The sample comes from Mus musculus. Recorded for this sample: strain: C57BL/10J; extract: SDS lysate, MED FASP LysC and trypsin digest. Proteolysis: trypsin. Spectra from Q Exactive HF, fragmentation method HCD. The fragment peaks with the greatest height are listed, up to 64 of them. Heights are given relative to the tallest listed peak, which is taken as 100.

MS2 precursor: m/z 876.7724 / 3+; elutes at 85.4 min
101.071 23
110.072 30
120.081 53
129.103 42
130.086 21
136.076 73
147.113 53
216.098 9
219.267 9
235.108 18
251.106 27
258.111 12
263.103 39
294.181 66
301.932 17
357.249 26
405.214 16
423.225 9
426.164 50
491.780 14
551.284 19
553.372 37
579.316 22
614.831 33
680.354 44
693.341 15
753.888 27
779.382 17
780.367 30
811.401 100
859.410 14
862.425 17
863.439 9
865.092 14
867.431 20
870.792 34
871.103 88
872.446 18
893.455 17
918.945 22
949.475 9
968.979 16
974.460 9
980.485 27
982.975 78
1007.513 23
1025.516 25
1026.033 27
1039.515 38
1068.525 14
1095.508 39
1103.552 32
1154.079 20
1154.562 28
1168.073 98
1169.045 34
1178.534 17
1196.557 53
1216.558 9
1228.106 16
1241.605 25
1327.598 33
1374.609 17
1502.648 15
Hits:
1) RPQRATSNVFAMFDQSQIQEFK - 99%
Mods: none
Formula: C115H178N34O35S
Theoretical neutral mass: 2627.2915 Da
Explained intensity: 56%
Bond coverage: 12 of 21
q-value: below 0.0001
Observed mass: 2627.295 Da
Order not fixed by the main ion series: R1-N8, V9-F10, Q15-S16
Annotated peaks: 101.071: imm Q, 120.081: imm F, 129.103: y1-H2O, 130.086: y1-NH3, 147.113: y1, 216.098: internal QS, 235.108: internal FD-CO, 258.111: internal QE, 263.103: internal FD, 294.181: y2, 405.214: y3-H2O, 423.225: y3, 551.284: y4, 579.316: b10++, 614.831: b11++, 680.354: b12++, 753.888: b13++, 811.401: b14++, 859.410: y14++, 862.425: y7-NH3, 871.103: precursor-NH3+++, 918.945: b16++, 974.460: b17-NH3++, 982.975: b17++, 1007.513: y8, 1039.515: b18++, 1103.552: b19++, 1168.073: b20++, 1228.106: y21-NH3++, 1241.605: b21++